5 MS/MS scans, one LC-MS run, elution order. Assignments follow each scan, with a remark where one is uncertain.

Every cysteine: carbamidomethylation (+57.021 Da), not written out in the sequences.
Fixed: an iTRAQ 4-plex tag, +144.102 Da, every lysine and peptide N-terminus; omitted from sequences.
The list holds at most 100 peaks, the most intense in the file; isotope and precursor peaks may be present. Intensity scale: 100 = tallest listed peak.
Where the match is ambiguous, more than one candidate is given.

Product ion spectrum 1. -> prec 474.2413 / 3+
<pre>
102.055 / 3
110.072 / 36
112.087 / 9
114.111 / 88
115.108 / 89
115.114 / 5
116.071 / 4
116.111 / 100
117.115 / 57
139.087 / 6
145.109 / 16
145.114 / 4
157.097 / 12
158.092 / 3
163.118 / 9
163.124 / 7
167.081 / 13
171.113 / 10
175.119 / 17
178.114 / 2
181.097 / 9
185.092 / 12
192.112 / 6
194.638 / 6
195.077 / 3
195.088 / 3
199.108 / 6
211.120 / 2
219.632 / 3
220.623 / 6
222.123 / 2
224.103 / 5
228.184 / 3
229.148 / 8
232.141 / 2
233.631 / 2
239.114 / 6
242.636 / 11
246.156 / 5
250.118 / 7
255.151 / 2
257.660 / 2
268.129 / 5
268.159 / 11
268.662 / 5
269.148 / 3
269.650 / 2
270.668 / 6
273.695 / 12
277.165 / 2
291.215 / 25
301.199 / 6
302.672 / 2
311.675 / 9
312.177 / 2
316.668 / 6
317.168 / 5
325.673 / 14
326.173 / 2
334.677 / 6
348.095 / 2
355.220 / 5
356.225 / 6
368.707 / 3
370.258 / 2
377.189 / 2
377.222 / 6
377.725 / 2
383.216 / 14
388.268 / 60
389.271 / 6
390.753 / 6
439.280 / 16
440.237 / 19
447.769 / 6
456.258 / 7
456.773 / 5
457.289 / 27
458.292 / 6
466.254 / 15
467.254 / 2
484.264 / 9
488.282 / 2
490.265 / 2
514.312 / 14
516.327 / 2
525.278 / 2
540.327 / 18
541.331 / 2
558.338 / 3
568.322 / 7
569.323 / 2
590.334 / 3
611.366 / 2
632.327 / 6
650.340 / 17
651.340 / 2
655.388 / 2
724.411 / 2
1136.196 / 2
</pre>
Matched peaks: immonium H at 110.072, reporter ion at 114.111, reporter ion at 115.108, reporter ion at 115.114, reporter ion at 116.111, reporter ion at 117.115, tag ion at 145.109, b2++ at 192.112, y2++ at 194.638, y3-H3PO4++ at 229.148, b3-H2O++ at 233.631, b3++ at 242.636, b1 at 246.156, y1 at 291.215, b5-H2O++ at 325.673, b5-H2O++ isotope at 326.173, b5++ at 334.677, a2 at 355.220, y2-H2O at 370.258, y5++ at 377.189, b2 at 383.216, y2 at 388.268, y2 isotope at 389.271, y3-H3PO4 at 457.289, y3-H3PO4 isotope at 458.292, b3-H2O at 466.254, b3-H2O isotope at 467.254, b3 at 484.264, y4-H3PO4 at 558.338, b5-H2O at 650.340, b5-H2O isotope at 651.340, y5-H3PO4 at 655.388
Candidate sequences: {"THTPSPTS(+79.97)PK": "98%"}
Modified residues: phosphorylation on S8 | Intensity explained: 62% | Bonds covered: 6 of 9

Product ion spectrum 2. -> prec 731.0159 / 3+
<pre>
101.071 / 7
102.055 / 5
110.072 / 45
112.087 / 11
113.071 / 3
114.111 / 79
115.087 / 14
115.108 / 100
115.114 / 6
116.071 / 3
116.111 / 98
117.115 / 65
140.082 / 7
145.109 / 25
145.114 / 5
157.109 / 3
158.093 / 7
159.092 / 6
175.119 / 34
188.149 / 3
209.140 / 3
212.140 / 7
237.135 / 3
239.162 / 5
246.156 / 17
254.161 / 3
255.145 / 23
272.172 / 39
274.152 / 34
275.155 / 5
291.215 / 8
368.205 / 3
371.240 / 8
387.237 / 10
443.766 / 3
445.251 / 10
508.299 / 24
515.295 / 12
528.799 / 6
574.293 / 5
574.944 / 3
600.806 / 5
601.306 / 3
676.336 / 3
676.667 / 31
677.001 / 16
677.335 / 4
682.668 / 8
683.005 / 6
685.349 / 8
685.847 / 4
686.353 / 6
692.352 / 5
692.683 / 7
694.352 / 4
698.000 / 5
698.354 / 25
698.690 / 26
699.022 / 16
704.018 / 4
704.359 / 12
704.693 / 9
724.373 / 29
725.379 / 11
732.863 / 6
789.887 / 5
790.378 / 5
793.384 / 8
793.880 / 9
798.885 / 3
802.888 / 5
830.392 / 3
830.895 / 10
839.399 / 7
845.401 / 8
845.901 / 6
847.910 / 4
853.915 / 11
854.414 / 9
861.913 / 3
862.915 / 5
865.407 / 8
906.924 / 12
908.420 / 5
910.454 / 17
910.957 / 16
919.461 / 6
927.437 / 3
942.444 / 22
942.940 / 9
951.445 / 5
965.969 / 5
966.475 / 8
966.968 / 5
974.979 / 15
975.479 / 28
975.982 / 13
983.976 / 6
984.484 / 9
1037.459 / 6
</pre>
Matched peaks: immonium Q at 101.071, immonium E at 102.055, immonium H at 110.072, immonium R-NH3 at 112.087, reporter ion at 114.111, reporter ion at 115.108, reporter ion at 115.114, reporter ion at 116.111, reporter ion at 117.115, tag ion at 145.109, y1-H2O at 157.109, y1-NH3 at 158.093, y1 at 175.119, internal HV-CO at 209.140, internal HV at 237.135, a1 at 246.156, y2-H2O at 254.161, y2-NH3 at 255.145, y2 at 272.172, b1 at 274.152, b1 isotope at 275.155, y3 at 371.240, b2 at 387.237, y4 at 508.299, b3 at 515.295, b8++ at 528.799, b11-H3PO4++ at 685.349, b11-H3PO4++ isotope at 685.847, b11-H3PO4++ 2nd isotope at 686.353, precursor-H3PO4+++ at 698.354, precursor-H3PO4+++ isotope at 698.690, precursor-H3PO4+++ 2nd isotope at 699.022, y12-H3PO4++ at 704.359, y6 at 724.373, y6 isotope at 725.379, y13-H3PO4++ at 732.863, y14-H3PO4++ at 789.887, b13-H3PO4++ at 793.384, b13-H3PO4++ isotope at 793.880, y7 at 839.399, y15-H3PO4++ at 853.915, y15-H3PO4++ isotope at 854.414, b14-H3PO4++ at 861.913, y8-H3PO4 at 908.420, y16-H3PO4++ at 910.454, y16-H3PO4++ isotope at 910.957, y9-H3PO4 at 1037.459
Candidate sequences: {"EIQNGTLRES(+79.97)DSEHVPR": "98%"}
Modified residues: phosphorylation on S10 | Intensity explained: 70% | Bonds covered: 10 of 16

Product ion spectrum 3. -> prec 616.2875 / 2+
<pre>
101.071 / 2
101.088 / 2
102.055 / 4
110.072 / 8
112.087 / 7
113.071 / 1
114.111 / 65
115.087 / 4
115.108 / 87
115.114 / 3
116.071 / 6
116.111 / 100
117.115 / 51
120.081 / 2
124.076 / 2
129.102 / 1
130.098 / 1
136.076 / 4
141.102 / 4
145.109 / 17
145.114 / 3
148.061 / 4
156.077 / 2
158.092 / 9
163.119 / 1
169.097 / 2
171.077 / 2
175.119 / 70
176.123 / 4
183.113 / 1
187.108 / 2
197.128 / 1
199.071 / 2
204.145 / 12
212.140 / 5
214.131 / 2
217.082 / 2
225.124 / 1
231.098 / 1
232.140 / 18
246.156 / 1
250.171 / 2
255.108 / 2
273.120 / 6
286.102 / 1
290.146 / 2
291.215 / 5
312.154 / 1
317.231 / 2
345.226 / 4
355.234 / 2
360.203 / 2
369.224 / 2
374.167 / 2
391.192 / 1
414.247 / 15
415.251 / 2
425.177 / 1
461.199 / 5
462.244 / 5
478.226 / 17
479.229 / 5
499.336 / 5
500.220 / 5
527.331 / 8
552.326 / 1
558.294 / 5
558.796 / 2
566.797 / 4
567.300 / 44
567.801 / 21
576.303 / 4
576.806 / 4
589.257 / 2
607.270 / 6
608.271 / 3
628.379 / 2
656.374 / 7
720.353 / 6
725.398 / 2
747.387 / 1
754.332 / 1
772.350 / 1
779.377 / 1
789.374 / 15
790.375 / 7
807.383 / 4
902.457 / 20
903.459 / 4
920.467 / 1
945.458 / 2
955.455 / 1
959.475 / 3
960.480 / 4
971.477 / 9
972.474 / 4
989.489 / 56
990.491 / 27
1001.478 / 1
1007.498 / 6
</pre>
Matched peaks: immonium E at 102.055, immonium R-NH3 at 112.087, reporter ion at 114.111, reporter ion at 115.108, reporter ion at 115.114, reporter ion at 116.111, reporter ion at 117.115, tag ion at 145.109, y1-NH3 at 158.092, y1 at 175.119, y1 isotope at 176.123, internal ES-H2O at 199.071, a1 at 204.145, internal ES at 217.082, b1 at 232.140, y2-NH3 at 273.120, y2 at 290.146, a2 at 317.231, b2 at 345.226, y3-NH3 at 374.167, y3 at 391.192, b3-H3PO4 at 414.247, b3-H3PO4 isotope at 415.251, y4-NH3 at 461.199, y4 at 478.226, y4 isotope at 479.229, b4-H3PO4 at 527.331, precursor-H3PO4++ at 567.300, precursor-H3PO4++ isotope at 567.801, y5-H2O at 589.257, y5 at 607.270, y5 isotope at 608.271, b5-H3PO4 at 656.374, y6 at 720.353, y7-H3PO4 at 789.374, y7-H3PO4 isotope at 790.375, y8-H3PO4 at 902.457, y8-H3PO4 isotope at 903.459, b8-H3PO4 at 959.475, b8-H3PO4 isotope at 960.480
Candidate sequences: {"SLS(+79.97)LESTDR": "99%"}
Modified residues: phosphorylation on S3 | Intensity explained: 74% | Bonds covered: 8 of 8

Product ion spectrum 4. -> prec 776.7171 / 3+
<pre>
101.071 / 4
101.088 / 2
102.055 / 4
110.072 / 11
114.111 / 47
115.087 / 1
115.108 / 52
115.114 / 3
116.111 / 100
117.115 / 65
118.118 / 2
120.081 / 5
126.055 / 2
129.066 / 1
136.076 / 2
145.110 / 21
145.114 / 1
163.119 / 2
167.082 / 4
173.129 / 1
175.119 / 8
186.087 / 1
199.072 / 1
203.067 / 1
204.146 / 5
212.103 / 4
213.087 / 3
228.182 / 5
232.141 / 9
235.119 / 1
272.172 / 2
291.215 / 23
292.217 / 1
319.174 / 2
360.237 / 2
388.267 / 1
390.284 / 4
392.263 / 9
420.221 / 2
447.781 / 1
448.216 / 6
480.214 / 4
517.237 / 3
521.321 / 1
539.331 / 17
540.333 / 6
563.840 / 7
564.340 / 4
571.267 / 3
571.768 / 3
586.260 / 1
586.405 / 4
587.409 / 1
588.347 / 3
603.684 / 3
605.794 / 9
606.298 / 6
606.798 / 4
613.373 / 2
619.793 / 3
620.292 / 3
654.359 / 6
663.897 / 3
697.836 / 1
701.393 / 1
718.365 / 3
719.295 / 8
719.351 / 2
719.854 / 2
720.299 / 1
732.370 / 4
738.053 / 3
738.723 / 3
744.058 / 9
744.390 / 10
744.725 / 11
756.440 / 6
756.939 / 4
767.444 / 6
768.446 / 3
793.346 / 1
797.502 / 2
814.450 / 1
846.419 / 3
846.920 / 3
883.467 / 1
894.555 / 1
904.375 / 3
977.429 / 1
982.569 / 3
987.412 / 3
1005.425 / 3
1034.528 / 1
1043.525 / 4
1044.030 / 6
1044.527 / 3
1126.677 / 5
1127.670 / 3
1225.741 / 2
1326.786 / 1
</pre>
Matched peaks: immonium Q at 101.071, immonium E at 102.055, reporter ion at 114.111, reporter ion at 115.108, reporter ion at 115.114, reporter ion at 116.111, reporter ion at 117.115, reporter ion isotope at 118.118, immonium F at 120.081, tag ion at 145.110, internal GQ at 186.087, internal SD at 203.067, a1 at 204.146, b1 at 232.141, y1 at 291.215, y1 isotope at 292.217, b2 at 319.174, internal SK at 360.237, y2 at 392.263, a3 at 420.221, b3 at 448.216, b4-H3PO4 at 517.237, y3-H2O at 521.321, y3 at 539.331, y3 isotope at 540.333, y7++ at 563.840, y7++ isotope at 564.340, internal SKLD at 588.347, y8++ at 613.373, y4 at 654.359, y9++ at 663.897, b6-H3PO4 at 719.295, b6-H3PO4 isotope at 720.299, b12-H3PO4++ at 732.370, precursor-H3PO4+++ at 744.058, precursor-H3PO4+++ isotope at 744.390, precursor-H3PO4+++ 2nd isotope at 744.725, y11++ at 756.440, y11++ isotope at 756.939, y5 at 767.444, y5 isotope at 768.446, b14-H3PO4++ at 846.419, b14-H3PO4++ isotope at 846.920, b8-H3PO4 at 904.375, b9-H3PO4 at 1005.425, y7 at 1126.677, y7 isotope at 1127.670, y8 at 1225.741, y9 at 1326.786
Candidate sequences: {"SSES(+79.97)SDGQTVSKLDFTK": "75%", "SSESS(+79.97)DGQTVSKLDFTK": "25%"}

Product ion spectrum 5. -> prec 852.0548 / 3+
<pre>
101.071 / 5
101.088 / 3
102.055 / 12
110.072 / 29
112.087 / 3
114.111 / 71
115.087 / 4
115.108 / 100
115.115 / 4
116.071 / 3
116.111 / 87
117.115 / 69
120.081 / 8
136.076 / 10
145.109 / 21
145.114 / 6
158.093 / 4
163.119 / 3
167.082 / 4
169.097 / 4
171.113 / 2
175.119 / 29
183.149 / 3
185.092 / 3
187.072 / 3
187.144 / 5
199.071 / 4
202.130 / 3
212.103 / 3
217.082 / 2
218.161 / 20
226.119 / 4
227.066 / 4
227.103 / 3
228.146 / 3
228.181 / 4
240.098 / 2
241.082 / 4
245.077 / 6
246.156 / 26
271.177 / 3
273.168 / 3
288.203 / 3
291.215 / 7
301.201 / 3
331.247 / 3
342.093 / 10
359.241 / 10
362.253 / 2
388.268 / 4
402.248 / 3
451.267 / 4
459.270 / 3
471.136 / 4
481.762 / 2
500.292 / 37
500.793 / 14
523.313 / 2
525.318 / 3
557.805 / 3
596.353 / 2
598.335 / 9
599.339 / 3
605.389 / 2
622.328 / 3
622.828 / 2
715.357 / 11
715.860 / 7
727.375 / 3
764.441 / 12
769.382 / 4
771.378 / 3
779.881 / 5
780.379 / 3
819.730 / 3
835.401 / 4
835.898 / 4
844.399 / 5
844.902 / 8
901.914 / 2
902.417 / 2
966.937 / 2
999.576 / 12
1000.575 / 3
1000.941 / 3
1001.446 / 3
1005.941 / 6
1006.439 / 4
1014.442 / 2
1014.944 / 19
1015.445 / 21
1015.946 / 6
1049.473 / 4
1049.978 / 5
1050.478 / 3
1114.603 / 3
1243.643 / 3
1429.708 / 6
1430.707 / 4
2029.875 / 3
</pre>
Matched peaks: immonium E at 102.055, immonium R-NH3 at 112.087, reporter ion at 114.111, reporter ion at 115.108, reporter ion at 115.115, reporter ion at 116.111, reporter ion at 117.115, immonium F at 120.081, immonium Y at 136.076, tag ion at 145.109, y1-NH3 at 158.093, y1 at 175.119, internal EG at 187.072, internal ED-CO at 217.082, a1 at 218.161, internal ED-H2O at 227.066, internal ED at 245.077, b1 at 246.156, y2-NH3 at 271.177, y2 at 288.203, a2 at 331.247, b2 at 359.241, internal KE at 402.248, y3 at 451.267, y6++ at 500.292, y6++ isotope at 500.793, b4-H3PO4 at 525.318, y7++ at 557.805, y4 at 598.335, y4 isotope at 599.339, y8++ at 622.328, y8++ isotope at 622.828, y10++ at 715.357, y10++ isotope at 715.860, y5 at 727.375, b6-H3PO4 at 769.382, y11++ at 779.881, y11++ isotope at 780.379, y12-H2O++ at 835.401, y12-H2O++ isotope at 835.898, y12++ at 844.399, y12++ isotope at 844.902, y13++ at 901.914, y13++ isotope at 902.417, y6 at 999.576, y6 isotope at 1000.575, y15-H3PO4++ at 1000.941, y15-H3PO4++ isotope at 1001.446, y16-H3PO4++ at 1049.473, y16-H3PO4++ isotope at 1049.978, y16-H3PO4++ 2nd isotope at 1050.478, y7 at 1114.603, y8 at 1243.643, y10 at 1429.708, y10 isotope at 1430.707
Candidate sequences: {"TLPS(+79.97)EDEEGEEDKEFYLR": "99%"}
Modified residues: phosphorylation on S4 | Intensity explained: 75% | Bonds covered: 14 of 17

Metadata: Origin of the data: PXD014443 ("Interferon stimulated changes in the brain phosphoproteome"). Sample source (organism): Mus musculus. Experimental condition: material: primary astrocytes; extract: singly phosphorylated peptides; fraction: 2. Protein digestion was performed with trypsin. Data were collected on Q Exactive.